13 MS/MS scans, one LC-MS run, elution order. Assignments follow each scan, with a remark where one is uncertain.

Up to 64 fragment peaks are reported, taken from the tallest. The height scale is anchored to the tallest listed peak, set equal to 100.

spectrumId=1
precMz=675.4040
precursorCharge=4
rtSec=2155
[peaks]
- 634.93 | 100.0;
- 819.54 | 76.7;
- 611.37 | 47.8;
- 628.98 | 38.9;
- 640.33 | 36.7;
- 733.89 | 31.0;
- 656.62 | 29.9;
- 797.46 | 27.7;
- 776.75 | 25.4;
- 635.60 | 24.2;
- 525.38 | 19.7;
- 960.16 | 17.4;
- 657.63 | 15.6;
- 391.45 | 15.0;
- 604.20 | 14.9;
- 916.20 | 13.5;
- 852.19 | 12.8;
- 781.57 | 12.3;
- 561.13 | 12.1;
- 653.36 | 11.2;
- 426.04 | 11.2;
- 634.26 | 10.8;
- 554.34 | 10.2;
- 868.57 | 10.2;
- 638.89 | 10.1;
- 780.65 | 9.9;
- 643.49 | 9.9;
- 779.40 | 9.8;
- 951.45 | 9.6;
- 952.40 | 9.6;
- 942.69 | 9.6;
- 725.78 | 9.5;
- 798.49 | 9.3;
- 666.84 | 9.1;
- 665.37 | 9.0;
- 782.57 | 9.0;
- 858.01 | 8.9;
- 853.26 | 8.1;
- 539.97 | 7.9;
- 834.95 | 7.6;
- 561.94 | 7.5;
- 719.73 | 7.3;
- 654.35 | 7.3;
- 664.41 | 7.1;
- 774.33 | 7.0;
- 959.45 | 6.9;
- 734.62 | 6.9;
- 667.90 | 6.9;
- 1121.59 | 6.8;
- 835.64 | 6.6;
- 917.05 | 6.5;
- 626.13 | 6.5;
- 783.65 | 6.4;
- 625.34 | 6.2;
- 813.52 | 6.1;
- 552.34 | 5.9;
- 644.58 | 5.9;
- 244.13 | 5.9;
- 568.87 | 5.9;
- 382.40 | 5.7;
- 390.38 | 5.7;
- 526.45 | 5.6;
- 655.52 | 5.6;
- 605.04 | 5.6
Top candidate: unknown
Neutral mass: 2697.587 Da

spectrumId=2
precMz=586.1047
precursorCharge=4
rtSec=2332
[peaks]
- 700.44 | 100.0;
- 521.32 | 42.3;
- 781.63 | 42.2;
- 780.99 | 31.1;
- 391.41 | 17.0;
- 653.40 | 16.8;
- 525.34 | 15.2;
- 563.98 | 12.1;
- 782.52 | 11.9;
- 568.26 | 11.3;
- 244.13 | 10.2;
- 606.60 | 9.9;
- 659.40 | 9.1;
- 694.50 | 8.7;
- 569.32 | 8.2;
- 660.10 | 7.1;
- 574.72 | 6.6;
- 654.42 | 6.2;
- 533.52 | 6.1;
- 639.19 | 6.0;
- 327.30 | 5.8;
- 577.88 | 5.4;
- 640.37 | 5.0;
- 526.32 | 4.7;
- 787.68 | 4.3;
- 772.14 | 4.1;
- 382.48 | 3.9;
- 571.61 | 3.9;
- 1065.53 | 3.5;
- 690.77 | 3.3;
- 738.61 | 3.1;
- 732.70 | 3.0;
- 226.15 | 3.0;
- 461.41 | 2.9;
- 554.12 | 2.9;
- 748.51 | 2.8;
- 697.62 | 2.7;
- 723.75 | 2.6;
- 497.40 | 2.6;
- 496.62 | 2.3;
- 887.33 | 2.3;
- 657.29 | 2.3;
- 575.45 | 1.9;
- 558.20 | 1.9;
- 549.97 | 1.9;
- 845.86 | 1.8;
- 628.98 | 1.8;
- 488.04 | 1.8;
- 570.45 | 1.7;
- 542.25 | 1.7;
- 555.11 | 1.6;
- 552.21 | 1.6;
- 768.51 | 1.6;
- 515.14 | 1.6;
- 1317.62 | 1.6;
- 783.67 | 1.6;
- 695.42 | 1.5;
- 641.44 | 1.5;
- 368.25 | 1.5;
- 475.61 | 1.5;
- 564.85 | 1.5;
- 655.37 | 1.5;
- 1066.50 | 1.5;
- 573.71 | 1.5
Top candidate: not identified
Neutral mass: 2340.390 Da

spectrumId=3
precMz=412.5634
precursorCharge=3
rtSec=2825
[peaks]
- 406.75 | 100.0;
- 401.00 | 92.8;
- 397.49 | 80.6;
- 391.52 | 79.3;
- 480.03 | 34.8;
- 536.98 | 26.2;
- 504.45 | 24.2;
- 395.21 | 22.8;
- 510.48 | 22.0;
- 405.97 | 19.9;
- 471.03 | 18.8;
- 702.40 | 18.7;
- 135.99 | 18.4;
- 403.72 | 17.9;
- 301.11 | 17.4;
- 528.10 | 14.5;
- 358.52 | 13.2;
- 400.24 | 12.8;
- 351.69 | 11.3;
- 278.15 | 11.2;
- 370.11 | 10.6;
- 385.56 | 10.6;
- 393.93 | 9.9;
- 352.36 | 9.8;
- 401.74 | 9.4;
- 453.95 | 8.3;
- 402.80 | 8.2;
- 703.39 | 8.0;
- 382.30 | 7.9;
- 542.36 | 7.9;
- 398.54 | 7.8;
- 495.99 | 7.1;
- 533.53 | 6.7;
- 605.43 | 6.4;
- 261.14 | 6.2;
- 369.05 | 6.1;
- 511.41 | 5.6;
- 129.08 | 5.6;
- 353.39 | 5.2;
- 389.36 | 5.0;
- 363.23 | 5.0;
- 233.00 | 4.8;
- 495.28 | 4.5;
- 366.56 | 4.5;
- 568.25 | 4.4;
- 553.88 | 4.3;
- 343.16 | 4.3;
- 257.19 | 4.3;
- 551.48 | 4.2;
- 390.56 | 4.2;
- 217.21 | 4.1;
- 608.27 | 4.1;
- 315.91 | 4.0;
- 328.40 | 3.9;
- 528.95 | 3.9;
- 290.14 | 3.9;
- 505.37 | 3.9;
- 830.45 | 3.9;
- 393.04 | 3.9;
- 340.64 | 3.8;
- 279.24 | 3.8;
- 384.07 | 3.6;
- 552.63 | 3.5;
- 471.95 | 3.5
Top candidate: no confident match
Neutral mass: 1234.668 Da

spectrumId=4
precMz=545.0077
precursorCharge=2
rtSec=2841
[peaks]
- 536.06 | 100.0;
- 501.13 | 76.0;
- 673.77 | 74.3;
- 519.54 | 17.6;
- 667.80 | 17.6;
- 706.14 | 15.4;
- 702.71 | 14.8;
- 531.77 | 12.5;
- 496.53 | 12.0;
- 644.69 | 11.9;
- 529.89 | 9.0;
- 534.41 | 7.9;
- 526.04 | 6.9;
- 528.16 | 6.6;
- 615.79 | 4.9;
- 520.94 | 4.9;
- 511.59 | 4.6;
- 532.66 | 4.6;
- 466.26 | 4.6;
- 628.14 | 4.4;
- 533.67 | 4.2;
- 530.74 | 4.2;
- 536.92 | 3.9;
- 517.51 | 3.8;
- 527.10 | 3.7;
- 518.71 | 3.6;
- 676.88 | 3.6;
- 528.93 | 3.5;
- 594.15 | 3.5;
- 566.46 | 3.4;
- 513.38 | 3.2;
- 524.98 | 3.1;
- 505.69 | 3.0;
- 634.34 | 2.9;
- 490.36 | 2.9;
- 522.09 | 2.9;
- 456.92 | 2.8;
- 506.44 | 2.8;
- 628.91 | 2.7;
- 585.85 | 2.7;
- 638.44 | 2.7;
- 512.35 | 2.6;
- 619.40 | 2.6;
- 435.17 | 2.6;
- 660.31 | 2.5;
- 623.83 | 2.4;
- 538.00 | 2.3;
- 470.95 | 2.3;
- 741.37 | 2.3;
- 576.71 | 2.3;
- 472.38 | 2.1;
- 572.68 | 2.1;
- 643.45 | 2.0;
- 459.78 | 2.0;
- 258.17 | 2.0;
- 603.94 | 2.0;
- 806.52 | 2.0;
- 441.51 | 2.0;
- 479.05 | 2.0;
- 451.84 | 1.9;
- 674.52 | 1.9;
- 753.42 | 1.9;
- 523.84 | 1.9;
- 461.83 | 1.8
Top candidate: not identified
Neutral mass: 1088.001 Da

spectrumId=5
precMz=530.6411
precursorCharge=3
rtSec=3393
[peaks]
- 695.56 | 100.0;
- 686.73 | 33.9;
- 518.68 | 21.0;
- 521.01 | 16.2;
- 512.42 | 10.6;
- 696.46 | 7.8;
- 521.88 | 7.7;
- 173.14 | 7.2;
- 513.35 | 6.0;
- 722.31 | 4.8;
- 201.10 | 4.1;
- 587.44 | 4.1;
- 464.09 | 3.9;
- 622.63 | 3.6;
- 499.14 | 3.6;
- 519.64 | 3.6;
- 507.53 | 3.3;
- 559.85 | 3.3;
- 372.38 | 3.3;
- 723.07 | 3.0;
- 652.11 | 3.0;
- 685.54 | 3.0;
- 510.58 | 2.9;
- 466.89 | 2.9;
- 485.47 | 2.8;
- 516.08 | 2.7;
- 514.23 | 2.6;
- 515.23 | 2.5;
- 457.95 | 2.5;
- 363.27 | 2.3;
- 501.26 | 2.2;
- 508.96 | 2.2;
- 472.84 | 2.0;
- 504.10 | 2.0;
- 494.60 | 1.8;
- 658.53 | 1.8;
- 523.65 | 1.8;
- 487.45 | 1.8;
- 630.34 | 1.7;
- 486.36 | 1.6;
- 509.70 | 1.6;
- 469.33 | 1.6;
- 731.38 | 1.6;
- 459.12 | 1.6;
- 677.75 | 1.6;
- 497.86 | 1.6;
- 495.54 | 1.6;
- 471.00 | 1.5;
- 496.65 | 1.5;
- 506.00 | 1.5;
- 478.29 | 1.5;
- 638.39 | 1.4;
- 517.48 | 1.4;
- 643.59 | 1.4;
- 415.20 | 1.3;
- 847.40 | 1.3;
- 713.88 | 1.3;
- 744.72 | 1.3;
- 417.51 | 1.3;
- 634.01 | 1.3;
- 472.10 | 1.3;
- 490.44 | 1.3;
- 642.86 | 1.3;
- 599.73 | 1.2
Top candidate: unassigned
Neutral mass: 1588.901 Da

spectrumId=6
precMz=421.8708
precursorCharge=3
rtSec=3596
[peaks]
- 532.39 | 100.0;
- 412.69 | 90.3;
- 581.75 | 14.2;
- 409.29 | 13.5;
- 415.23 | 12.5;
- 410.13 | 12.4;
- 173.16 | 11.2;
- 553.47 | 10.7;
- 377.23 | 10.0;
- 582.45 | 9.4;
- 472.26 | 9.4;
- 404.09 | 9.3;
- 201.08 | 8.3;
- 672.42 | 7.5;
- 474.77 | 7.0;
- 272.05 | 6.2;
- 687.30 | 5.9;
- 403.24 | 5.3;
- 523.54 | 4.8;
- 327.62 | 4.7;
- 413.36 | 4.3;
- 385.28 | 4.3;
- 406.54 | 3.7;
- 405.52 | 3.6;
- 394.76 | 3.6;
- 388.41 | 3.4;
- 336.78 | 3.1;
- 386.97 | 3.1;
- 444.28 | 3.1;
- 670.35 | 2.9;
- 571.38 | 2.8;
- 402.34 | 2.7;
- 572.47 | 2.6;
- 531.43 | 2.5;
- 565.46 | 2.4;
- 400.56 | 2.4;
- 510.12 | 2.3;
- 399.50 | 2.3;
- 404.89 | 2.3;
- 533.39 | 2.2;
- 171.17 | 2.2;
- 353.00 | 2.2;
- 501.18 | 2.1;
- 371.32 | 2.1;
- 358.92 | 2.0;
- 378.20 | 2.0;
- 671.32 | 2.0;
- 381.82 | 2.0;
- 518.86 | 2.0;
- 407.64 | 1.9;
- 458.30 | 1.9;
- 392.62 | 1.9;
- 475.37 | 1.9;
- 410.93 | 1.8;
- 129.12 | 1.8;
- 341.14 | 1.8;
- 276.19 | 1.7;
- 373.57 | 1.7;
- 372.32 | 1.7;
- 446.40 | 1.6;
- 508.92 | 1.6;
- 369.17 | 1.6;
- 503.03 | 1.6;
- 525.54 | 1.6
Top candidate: no peptide assigned
Neutral mass: 1262.591 Da

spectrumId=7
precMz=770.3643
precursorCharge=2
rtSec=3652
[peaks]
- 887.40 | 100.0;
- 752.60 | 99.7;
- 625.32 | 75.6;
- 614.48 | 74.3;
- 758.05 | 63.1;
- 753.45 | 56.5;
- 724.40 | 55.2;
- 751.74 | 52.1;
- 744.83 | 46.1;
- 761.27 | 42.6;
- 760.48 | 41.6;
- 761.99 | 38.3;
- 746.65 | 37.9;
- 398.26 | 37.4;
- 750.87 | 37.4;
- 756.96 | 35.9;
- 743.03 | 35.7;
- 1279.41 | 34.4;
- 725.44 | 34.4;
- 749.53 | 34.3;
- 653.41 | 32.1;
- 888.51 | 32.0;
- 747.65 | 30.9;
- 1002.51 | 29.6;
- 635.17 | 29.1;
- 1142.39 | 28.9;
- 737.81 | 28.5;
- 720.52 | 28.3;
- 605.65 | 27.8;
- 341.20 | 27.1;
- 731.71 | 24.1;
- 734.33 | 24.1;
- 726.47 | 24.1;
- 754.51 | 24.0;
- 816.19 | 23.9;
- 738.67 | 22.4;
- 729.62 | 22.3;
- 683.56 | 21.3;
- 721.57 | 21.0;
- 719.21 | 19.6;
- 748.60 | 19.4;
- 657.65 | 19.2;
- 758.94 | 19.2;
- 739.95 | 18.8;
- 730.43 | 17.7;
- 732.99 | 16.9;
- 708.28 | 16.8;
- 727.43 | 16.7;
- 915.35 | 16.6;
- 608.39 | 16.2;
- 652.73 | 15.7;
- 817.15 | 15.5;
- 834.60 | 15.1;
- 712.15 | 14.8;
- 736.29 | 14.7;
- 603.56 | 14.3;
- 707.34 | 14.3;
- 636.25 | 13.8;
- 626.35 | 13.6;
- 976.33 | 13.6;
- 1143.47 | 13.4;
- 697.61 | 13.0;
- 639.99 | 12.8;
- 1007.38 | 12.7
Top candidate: none found
Neutral mass: 1538.714 Da

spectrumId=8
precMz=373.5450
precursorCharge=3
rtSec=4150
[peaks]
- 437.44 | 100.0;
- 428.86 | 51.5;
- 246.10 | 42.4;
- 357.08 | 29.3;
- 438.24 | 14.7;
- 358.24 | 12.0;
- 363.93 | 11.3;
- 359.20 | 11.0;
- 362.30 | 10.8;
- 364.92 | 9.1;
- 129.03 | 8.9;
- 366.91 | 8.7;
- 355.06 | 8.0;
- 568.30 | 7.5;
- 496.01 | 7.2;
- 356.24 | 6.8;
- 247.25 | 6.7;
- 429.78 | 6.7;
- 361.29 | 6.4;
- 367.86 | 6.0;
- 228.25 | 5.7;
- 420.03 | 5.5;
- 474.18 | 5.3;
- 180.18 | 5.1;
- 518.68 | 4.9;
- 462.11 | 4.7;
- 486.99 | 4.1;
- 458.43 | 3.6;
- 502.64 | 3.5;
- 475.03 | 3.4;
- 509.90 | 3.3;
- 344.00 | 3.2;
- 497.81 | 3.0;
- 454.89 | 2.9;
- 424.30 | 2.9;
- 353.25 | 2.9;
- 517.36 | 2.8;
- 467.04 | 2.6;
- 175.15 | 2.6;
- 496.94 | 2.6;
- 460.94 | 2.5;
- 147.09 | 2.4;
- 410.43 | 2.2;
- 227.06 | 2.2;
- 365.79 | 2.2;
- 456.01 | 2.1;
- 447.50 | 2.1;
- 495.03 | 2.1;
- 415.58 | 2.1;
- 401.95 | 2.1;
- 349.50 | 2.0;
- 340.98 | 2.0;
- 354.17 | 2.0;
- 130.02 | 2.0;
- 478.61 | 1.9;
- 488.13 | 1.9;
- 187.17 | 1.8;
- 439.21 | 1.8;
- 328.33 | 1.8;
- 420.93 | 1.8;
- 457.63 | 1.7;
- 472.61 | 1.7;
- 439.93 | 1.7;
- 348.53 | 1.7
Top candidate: unknown
Neutral mass: 1117.613 Da

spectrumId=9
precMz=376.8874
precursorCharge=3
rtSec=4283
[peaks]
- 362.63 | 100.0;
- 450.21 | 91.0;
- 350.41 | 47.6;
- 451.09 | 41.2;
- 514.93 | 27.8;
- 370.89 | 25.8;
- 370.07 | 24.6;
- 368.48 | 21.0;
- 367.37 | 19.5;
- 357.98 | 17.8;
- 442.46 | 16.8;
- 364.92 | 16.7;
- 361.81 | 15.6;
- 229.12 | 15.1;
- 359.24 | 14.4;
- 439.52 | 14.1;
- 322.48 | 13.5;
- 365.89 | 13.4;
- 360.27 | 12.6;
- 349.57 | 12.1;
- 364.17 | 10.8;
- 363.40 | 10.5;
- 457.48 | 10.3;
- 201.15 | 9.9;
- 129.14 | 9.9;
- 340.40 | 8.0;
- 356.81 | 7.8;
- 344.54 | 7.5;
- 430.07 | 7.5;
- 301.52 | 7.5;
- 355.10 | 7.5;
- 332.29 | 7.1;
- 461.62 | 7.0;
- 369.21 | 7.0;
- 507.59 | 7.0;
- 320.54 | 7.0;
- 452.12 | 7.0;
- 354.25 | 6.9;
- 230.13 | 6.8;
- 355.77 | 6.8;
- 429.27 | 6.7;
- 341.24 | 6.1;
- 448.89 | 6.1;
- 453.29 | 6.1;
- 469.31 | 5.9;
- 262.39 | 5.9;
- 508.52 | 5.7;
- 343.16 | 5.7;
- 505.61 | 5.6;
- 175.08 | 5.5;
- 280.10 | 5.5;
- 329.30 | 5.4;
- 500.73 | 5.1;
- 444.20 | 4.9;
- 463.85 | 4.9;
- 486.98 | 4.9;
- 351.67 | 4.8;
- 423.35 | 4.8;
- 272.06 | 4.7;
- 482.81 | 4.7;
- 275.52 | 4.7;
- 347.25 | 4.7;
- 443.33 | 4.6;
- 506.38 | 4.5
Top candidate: none found
Neutral mass: 1127.640 Da

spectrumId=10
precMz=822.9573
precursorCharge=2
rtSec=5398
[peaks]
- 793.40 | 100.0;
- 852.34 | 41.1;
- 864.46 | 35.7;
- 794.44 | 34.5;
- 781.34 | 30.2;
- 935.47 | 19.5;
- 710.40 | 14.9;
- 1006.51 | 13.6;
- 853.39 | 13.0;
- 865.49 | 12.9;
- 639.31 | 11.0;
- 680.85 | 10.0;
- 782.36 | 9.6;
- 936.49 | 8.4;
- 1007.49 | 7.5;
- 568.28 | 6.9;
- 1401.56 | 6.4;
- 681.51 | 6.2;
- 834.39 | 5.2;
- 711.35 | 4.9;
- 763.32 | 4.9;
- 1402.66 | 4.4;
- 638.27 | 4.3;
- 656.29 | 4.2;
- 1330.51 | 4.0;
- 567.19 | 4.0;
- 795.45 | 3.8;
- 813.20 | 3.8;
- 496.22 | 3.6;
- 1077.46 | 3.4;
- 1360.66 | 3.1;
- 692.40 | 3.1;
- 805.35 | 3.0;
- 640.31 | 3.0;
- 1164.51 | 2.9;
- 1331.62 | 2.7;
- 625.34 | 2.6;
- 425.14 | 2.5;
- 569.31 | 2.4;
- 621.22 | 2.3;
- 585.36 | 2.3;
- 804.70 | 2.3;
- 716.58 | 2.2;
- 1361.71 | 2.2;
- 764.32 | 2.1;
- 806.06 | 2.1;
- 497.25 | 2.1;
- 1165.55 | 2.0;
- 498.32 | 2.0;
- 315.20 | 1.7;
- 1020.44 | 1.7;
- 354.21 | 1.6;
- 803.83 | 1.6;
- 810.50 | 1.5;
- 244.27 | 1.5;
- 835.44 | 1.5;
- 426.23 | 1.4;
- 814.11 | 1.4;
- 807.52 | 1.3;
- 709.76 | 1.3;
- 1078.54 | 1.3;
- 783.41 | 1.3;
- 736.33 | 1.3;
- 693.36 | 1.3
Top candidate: not identified
Neutral mass: 1643.900 Da

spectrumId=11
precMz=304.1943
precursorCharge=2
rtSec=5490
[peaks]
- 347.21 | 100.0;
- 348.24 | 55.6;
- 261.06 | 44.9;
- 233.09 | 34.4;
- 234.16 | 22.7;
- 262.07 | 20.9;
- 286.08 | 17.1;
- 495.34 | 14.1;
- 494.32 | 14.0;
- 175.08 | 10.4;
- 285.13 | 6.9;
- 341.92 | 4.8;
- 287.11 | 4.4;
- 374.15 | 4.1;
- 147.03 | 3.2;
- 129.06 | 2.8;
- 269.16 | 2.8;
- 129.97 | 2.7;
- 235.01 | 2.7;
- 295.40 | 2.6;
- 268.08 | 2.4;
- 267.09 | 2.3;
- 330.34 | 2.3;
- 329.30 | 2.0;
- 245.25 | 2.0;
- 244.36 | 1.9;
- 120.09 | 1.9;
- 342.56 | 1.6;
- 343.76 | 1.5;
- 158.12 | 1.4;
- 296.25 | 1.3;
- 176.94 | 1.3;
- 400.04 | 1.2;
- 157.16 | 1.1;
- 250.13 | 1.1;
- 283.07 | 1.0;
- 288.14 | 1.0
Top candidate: no confident match
Neutral mass: 606.374 Da

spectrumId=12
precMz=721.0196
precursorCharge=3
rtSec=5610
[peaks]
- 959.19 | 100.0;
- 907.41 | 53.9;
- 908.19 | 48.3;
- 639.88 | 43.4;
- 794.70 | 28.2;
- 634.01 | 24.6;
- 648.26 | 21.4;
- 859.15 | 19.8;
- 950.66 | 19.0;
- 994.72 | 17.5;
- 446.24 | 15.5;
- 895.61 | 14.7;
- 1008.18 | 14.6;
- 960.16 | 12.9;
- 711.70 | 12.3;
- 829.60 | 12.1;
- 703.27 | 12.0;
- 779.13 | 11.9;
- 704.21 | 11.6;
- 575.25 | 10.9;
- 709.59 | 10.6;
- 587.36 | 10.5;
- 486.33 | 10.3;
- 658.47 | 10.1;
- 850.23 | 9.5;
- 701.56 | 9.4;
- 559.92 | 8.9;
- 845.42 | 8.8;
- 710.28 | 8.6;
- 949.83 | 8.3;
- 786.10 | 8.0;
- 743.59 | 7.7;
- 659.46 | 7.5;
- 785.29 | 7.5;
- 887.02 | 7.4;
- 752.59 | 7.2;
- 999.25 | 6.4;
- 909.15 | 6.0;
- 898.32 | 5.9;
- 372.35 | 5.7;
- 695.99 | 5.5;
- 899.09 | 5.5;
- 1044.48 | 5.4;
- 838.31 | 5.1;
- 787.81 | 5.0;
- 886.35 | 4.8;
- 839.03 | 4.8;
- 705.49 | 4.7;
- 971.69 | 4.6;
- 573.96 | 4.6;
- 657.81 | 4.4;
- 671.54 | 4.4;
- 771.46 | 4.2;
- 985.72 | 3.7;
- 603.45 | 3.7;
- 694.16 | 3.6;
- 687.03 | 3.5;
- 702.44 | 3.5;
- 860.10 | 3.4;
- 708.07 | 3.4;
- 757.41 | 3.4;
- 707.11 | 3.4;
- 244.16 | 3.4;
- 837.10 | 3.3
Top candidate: unknown
Neutral mass: 2160.037 Da

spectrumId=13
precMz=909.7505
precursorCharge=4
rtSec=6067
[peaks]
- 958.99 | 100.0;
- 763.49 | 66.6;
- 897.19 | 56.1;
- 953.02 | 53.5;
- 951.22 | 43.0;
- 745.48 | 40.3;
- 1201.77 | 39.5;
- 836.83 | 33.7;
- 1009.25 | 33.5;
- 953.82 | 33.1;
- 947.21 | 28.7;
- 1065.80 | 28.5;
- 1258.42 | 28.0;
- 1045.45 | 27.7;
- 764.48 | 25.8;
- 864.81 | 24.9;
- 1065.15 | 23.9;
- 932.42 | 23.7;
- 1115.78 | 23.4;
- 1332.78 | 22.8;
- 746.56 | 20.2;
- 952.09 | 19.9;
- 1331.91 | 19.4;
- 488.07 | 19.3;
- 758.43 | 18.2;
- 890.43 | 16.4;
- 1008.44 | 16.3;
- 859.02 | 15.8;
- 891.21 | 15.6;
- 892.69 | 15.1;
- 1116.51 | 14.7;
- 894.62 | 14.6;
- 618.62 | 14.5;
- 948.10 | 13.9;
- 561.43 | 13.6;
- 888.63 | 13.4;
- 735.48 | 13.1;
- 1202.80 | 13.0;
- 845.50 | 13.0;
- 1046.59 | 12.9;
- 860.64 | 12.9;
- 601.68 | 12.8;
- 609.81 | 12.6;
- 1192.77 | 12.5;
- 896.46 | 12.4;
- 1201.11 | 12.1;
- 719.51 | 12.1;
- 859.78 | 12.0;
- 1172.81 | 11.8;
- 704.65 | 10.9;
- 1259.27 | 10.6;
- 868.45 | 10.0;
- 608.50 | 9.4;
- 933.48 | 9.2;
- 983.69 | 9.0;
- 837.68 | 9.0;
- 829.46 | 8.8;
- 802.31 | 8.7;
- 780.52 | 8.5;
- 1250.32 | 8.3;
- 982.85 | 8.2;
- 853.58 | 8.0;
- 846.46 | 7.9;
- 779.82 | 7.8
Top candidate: no reliable match
Neutral mass: 3634.973 Da

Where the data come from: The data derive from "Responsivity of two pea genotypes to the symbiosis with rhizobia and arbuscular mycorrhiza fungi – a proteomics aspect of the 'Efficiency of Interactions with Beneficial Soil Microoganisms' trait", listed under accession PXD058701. organism=Lathyrus oleraceus. Recorded for this sample: strain: k-3358 (low responsive); material: root; treatment: Rhizobium leguminosarum bv. viciae RCAM 1026 + arbuscular mycorrhizal fungi; time: 4 weeks growth; medium: non-sterile soil. Digestion of the proteins employed trypsin. Instrument: LTQ Orbitrap; fragmentation: CID. Fragment m/z values are accurate only to about 0.5.